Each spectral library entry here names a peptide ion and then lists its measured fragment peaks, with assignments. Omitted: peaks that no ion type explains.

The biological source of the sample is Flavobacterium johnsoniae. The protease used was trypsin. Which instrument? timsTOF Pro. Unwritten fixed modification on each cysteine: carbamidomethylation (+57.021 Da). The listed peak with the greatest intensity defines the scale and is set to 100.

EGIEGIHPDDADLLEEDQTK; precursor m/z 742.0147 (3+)
```text
- 248.157 (3) y2
- 359.192 (5) y3-NH3
- 366.165 (4) y6-H2O²⁺
- 375.170 (3) y6²⁺
- 411.190 (7) b4-H2O
- 437.214 (3) int EGIH
- 488.249 (8) y8²⁺
- 491.250 (5) y4
- 581.289 (4) y10²⁺
- 599.305 (2) b6
- 616.261 (6) b12-H2O²⁺
- 620.287 (48) y5
- 672.805 (7) b13-H2O²⁺
- 681.826 (3) b13²⁺
- 718.354 (7) b7-H2O
- 731.323 (5) y6-H2O
- 732.307 (4) y6-NH3
- 736.023 (3) precursor-H2O³⁺
- 736.341 (4) precursor-NH3³⁺
- 736.371 (3) b7
- 738.357 (10) b14²⁺
- 749.332 (100) y6
- 862.415 (83) y7
- 898.417 (10) y16²⁺
- 930.443 (2) b9-H2O
- 975.498 (12) y8
- 1030.957 (3) b19-NH3²⁺
- 1045.456 (3) b10-H2O
- 1231.522 (16) b12-H2O
- 1249.539 (35) b12
- 1344.604 (28) b13-H2O
- 1362.612 (5) b13
- 1457.683 (22) b14-H2O
- 1924.885 (43) y17
- 2037.957 (14) y18
```
Confidence: high, 99%

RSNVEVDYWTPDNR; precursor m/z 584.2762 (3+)
```text
- 229.119 (3) int VE
- 289.157 (21) y2
- 292.640 (5) y5-H2O²⁺
- 343.181 (7) b6²⁺
- 350.148 (3) int YW
- 387.162 (5) y3-NH3
- 457.250 (14) b4
- 467.217 (8) y7-H2O²⁺
- 483.227 (6) y4-H2O
- 501.240 (100) y4
- 568.279 (5) b5-H2O
- 575.265 (6) b9²⁺
- 578.272 (24) precursor-H2O³⁺
- 586.291 (52) b5
- 602.286 (79) y5
- 625.797 (6) b10²⁺
- 657.364 (3) a6
- 667.353 (4) b6-H2O
- 685.361 (6) b6
- 782.376 (4) b7-H2O
- 788.366 (38) y6
- 800.393 (71) b7
- 951.438 (14) y7
- 963.449 (56) b8
- 1066.448 (10) y8
- 1250.571 (4) b10
```
Confidence: high, 99%